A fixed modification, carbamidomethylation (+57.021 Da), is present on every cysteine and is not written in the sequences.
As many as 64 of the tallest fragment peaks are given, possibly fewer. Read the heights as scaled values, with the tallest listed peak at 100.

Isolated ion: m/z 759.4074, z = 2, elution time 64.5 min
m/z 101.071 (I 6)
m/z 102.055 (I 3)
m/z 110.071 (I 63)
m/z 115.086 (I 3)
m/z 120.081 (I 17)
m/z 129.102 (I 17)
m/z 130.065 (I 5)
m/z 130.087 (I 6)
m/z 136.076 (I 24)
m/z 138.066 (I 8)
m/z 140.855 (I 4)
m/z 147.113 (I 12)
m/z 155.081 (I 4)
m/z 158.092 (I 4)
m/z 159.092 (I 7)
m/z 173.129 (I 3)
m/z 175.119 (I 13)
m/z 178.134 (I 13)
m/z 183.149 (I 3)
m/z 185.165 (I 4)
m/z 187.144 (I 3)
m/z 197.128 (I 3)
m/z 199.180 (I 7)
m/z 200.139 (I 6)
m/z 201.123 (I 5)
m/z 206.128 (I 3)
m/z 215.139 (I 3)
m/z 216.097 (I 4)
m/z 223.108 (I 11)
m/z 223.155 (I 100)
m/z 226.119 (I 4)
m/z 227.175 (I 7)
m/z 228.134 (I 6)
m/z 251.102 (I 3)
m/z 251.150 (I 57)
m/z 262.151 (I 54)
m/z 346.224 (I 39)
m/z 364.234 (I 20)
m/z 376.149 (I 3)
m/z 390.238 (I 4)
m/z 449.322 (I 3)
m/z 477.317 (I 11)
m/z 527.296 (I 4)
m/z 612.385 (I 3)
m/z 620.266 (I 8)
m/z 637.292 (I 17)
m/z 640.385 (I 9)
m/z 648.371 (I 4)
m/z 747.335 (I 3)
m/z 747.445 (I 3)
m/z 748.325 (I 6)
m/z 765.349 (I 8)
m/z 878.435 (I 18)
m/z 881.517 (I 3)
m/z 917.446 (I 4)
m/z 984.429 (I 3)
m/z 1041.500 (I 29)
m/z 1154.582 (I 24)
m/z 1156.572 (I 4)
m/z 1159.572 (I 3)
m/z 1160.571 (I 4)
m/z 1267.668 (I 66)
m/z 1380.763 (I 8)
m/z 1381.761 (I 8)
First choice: HILLYLQPYDSR (very strong)
Elemental formula: C71H108N18O19; Calculated monoisotopic mass: 1516.8038 Da; Mass error: -2.3 ppm; Intensity explained: 77%; Bonds covered: 9 of 11; Protein: Protein DOP1B (DOP1B, Q9Y3R5); Position in protein: 1227-1238; Taxon: Homo sapiens; Precursor neutral mass: 1516.800 Da; Stretches of unproven order: P8-D10
Peak annotations: a2 = 223.155, y10 = 1267.668, imm H = 110.071, b2 = 251.150, y2 = 262.151, b3-H2O = 346.224, y8 = 1041.500, imm Y = 136.076, y9 = 1154.582, b3 = 364.234, y7 = 878.435, y5 = 637.292, y1 = 175.119, b4 = 477.317, b5 = 640.385, y6 = 765.349, y11+i = 1381.761, y11 = 1380.763, y5-NH3 = 620.266, internal IL = 227.175, internal IL-CO = 199.180, y6-NH3 = 748.325, imm Q = 101.071, y1-NH3 = 158.092, internal QP = 226.119, internal LLY = 390.238, a5 = 612.385, b7 = 881.517, a4 = 449.322, internal PYD = 376.149, y6-H2O = 747.335

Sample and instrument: This one is from Homo sapiens. The protein sample was treated with trypsin for digestion. The peptide ions were fragmented by HCD; the mass spectrometer was Q Exactive Plus.